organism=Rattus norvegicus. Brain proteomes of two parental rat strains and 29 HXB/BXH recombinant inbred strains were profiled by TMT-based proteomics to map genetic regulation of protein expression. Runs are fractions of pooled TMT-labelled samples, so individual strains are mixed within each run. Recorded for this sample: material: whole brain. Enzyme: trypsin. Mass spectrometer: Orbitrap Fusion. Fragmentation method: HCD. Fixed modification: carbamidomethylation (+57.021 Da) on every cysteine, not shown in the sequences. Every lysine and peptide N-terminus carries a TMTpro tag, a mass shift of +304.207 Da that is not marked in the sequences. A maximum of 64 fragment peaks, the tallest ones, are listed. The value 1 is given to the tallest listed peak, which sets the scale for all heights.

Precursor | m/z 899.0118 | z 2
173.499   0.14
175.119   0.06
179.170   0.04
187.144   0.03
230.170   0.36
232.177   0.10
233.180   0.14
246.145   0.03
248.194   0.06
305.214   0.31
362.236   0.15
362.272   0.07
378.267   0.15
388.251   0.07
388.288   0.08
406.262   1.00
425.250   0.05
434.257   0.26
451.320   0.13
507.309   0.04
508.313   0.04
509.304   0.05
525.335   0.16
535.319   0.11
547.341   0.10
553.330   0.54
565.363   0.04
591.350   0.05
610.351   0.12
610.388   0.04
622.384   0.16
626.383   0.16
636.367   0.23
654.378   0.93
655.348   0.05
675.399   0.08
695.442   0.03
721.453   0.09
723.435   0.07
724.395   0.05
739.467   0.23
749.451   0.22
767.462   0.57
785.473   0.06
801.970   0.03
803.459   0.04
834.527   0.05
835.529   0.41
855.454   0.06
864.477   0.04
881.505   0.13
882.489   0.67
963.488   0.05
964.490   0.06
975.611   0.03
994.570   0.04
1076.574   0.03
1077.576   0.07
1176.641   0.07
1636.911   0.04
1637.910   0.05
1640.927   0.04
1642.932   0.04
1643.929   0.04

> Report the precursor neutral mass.
The value is 1796.009 Da, the product of (m/z − 1.00728) and 2.

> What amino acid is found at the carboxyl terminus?
K = lysine.

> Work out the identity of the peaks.
305.214: intact tag; 406.262: a1; 434.257: b1; 451.320: y1; 547.341: b2; 565.363: y2; 622.384: y3; 675.399: b3; 721.453: y4; 803.459: b4; 963.488: b5; 964.490: b5 M+1; 994.570: y6; 1076.574: b6

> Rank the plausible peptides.
1) EIQQCLVGNK, probability 99%

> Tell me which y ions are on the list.
y1, y2, y3, y4 and y6.